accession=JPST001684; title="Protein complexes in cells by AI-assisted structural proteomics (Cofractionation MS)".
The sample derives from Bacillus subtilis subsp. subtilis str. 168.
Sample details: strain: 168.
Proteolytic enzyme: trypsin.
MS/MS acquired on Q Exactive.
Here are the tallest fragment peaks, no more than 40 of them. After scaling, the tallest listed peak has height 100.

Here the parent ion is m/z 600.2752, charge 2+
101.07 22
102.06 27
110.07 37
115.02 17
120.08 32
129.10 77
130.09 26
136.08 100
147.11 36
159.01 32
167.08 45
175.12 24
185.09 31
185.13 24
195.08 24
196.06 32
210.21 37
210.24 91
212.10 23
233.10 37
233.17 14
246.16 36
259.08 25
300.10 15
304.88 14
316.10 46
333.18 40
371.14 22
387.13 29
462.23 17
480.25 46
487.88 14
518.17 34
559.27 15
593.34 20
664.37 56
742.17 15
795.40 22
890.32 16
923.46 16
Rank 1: EM(+15.99)GAMALFGEK (99%)
Elemental formula: C51H82N12O17S2; Calculated mass: 1198.5362 Da; Precursor error: -0.3 ppm; Cleavages seen: 5 of 10; Source protein: Alanine--tRNA ligase (alaS, O34526); Organism: Bacillus subtilis
Fragment ions:
101.07 22 unassigned
102.06 27 a1
110.07 37 unassigned
115.02 17 unassigned
120.08 32 imm(F)
129.10 77 y1-H2O
130.09 26 y1-NH3
136.08 100 unassigned
147.11 36 y1
159.01 32 unassigned
167.08 45 unassigned
175.12 24 unassigned
185.09 31 unassigned
185.13 24 unassigned
195.08 24 unassigned
196.06 32 unassigned
210.21 37 unassigned
210.24 91 unassigned
212.10 23 unassigned
233.10 37 unassigned
233.17 14 unassigned
246.16 36 unassigned
259.08 25 b2-H2O
300.10 15 unassigned
304.88 14 unassigned
316.10 46 b3-H2O
333.18 40 y3
371.14 22 unassigned
387.13 29 b4-H2O
462.23 17 unassigned
480.25 46 y4
487.88 14 unassigned
518.17 34 b5-H2O
559.27 15 unassigned
593.34 20 unassigned
664.37 56 y6
742.17 15 unassigned
795.40 22 unassigned
890.32 16 unassigned
923.46 16 y9